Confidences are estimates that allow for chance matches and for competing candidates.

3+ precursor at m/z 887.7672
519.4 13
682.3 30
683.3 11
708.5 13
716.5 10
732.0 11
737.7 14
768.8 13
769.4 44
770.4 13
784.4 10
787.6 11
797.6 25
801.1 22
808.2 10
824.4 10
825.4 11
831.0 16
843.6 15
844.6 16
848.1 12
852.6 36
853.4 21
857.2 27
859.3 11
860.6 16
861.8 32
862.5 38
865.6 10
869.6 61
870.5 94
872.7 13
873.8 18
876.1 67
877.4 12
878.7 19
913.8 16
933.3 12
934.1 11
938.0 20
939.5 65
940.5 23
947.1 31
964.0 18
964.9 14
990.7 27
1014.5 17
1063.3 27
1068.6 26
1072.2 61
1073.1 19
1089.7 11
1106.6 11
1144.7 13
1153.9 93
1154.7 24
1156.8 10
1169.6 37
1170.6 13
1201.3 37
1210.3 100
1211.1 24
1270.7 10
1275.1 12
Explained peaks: 682.3 [y6], 769.4 [y7], 939.5 [y9], 1068.6 [y10], 1169.6 [y11], 857.2 [y16++], 913.8 [y17++], 964.0 [y18++], 1014.5 [y19++], 1153.9 [y21++], 1210.3 [y22++], 797.6 [b14++], 861.8 [b15++], 947.1 [b17++], 990.7 [b18++], 519.4 [y5 or b4], 1072.2 [y20++ or b19++], 683.3 [y6 isotope], 770.4 [y7 isotope], 940.5 [y9 isotope], 1170.6 [y11 isotope]
Leading candidate: IELYDTTLRDGSQTEGISYSVADK
P(correct): 99%
Share of listed intensity explained: 46% | Bonds covered: 11 of 23 | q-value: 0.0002 | Order not fixed by the main ion series: I1-E2, Y4-D5, R9-Q13, G16-I17, Y19-K24

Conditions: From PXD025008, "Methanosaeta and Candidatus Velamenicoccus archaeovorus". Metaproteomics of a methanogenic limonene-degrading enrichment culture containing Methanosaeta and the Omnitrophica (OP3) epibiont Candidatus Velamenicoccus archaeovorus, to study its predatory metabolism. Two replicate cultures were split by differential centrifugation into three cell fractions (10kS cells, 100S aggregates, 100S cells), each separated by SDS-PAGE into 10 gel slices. Conditions of this sample: run type: fraction series; organism: Methanosaeta and Candidatus Velamenicoccus archaeovorus (enrichment culture); material: cells; medium: methanogenic medium with limonene as carbon source; extract: 10 000 S pellet (10kS cells); fraction: gel slice 01. Proteolysis was carried out with trypsin. MS instrument: LTQ Orbitrap Velos | fragmentation: CID. Expect fragment mass errors of up to 0.5 m/z.